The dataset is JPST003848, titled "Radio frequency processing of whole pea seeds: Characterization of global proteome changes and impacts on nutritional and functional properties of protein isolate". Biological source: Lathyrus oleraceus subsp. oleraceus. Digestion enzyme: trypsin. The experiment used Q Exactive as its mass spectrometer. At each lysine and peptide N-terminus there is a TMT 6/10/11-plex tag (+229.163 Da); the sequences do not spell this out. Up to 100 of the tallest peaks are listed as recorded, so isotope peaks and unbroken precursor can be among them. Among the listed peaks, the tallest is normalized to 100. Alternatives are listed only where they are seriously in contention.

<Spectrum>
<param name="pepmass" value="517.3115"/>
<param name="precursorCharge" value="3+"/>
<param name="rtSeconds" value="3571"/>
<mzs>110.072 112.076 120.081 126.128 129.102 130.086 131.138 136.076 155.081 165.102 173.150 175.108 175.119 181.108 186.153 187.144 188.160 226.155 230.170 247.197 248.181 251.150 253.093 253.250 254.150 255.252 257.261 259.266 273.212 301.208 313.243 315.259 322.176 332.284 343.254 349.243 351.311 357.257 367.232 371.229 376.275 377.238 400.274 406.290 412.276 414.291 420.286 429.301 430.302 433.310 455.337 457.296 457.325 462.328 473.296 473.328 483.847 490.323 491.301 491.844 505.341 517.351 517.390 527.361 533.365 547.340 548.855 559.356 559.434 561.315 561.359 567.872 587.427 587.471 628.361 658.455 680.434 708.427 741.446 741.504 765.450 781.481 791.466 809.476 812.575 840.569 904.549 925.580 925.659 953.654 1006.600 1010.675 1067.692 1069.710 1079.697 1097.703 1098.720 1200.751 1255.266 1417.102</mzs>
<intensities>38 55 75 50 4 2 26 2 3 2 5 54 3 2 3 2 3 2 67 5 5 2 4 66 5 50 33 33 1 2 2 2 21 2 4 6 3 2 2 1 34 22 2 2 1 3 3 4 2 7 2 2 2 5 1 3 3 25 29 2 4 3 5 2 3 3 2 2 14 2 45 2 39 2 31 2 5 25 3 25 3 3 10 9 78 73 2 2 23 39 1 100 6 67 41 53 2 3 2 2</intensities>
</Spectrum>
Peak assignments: 110.072 (imm(H)), 120.081 (imm(F)), 126.128 (tag reporter), 131.138 (tag reporter), 230.170 (whole tag), 349.243 (a1), 371.229 (y4++), 376.275 (y1), 377.238 (b1), 462.328 (a2), 473.296 (y2-H2O), 490.323 (b2), 491.301 (y2), 533.365 (a3), 561.359 (b3), 628.361 (y3), 680.434 (a4), 708.427 (b4), 741.446 (y4), 781.481 (a5), 791.466 (b5-H2O), 809.476 (b5), 904.549 (b6-H2O)
Top hit: FLAFTLHDK [0.99]
Modifications: only the fixed ones; Formula: C69[13C]8H118N14[15N]2O17; Calculated monoisotopic mass: 1548.9070 Da; Precursor error: +3.7 ppm; Backbone bonds with an ion: 8 of 8; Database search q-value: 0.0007